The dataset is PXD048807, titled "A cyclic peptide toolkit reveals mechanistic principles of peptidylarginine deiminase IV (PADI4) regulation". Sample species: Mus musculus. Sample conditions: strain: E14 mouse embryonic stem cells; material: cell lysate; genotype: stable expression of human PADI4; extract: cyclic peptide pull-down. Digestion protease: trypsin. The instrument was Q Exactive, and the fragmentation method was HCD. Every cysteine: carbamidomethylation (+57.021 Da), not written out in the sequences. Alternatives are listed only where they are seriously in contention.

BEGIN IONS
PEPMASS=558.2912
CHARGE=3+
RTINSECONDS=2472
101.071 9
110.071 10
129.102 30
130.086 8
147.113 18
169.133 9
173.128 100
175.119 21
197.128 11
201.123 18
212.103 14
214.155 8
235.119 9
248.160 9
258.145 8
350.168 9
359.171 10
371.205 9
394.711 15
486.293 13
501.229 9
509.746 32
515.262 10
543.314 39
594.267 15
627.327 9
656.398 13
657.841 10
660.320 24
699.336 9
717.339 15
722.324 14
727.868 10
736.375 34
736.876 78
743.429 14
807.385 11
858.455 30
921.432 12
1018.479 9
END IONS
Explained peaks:
101.071 → a1
110.071 → Imm-H
175.119 → y1
214.155 → a2
371.205 → b7 2+
515.262 → y9 2+
594.267 → y5
627.327 → b6-NH3
722.324 → y6
Hits:
1. QLPHPAPPLQASCTR (90%)
Molecular formula: C72H117N23O21S
Mass error: +0.2 ppm
Share of listed intensity explained: 14%
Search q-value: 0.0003
From protein: Chromatin remodeling regulator CECR2 (Cecr2, E9Q2Z1)
Residues whose order the peaks leave open: Q1-A6, P8-L9, A11-T14
Likely also present: VPNFPADETK [z=2] - y1 147.113, b2 197.128, y2 248.160, y6 660.320, y7 807.385, y8 921.432, y9 1018.479